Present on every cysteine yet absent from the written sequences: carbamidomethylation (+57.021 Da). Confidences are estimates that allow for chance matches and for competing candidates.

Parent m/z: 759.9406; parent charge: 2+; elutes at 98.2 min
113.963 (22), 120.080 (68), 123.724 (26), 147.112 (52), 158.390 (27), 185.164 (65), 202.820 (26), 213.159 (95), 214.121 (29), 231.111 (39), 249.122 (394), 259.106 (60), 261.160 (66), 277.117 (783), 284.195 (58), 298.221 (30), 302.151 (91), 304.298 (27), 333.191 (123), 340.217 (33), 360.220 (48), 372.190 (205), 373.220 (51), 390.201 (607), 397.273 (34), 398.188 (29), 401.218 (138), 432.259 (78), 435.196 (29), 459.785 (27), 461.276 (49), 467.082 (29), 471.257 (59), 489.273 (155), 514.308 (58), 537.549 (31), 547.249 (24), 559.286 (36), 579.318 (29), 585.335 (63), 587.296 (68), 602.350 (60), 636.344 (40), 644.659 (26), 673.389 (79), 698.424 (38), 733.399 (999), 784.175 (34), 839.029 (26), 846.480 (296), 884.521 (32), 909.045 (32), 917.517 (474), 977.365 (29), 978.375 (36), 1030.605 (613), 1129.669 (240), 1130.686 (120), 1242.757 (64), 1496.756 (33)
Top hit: EFLVLALPGFVWK, 99%
Molecular formula: C78H115N15O16; Error: +1.3 ppm; Bonds covered: 10 of 12; Precursor neutral mass: 1517.867 Da; Order not fixed by the main ion series: E1-F2, G9-F10
Labelled peaks: 147.11 (y1), 333.19 (y2), 432.26 (y3), 636.34 (y5), 733.40 (y6), 846.48 (y7), 917.52 (y8), 1030.61 (y9), 1129.67 (y10), 1242.76 (y11), 277.12 (b2), 390.20 (b3), 489.27 (b4), 602.35 (b5), 673.39 (b6), 259.11 (b2-H2O), 372.19 (b3-H2O), 471.26 (b4-H2O), 249.12 (a2), 461.28 (a4), 185.16 (internal-LV-CO), 213.16 (internal-LV), 261.16 (internal-FL), 284.20 (internal-VLA), 401.22 (internal-PGFV), 587.30 (internal-PGFVW), 120.08 (imm(F))

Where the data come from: Sample species: Homo sapiens. Proteins were cut into peptides with trypsin. The spectra were recorded with HCD fragmentation.